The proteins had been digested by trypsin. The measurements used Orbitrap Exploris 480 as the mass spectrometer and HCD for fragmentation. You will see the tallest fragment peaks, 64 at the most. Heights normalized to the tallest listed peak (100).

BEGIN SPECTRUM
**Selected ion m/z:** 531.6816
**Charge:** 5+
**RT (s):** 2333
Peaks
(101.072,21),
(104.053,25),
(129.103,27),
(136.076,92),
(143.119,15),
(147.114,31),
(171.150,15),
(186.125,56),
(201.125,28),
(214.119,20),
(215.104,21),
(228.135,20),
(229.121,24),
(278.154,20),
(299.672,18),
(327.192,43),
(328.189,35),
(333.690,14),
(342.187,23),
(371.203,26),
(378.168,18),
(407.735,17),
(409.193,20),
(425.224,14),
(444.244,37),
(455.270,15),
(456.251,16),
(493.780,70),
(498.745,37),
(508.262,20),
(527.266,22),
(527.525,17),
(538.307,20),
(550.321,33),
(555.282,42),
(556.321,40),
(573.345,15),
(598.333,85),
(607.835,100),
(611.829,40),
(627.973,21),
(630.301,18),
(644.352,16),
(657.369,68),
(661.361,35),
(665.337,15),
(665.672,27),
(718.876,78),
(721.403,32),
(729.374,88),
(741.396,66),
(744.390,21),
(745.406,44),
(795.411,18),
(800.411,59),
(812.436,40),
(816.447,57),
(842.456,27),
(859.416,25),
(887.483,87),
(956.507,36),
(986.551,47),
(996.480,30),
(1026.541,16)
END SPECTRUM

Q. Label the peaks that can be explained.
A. 147.114 -> y1; 278.154 -> y2; 409.193 -> y3; 508.262 -> y4; 744.390 -> y6; 859.416 -> y7; 996.480 -> y8; 498.745 -> y8 2+; 555.282 -> y9 2+; 611.829 -> y10 2+; 661.361 -> y11 2+; 718.876 -> y12 2+; 800.411 -> y13 2+; 598.333 -> b5; 299.672 -> b5 2+; 729.374 -> b6; 842.456 -> b7; 956.507 -> b8; 129.103 -> y1-H2O; 171.150 -> a2; 328.189 -> int DVL; 378.168 -> int VYD; 101.072 -> imm(Q); 104.053 -> imm(M); 136.076 -> imm(Y)

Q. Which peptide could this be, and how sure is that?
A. VVRQDMLNVYDVLLHDHVVMMK [almost certain, 99%]
Probable co-eluting peptide: IPMLTQGAVDIVAATMTHKK, 4+, precursor 532.05. Ions: 342.187 -> b3; 455.270 -> b4; 556.321 -> b5; 741.396 -> b7; 745.406 -> y6; 812.436 -> b8; 816.447 -> y7; 887.483 -> y8; 986.551 -> y9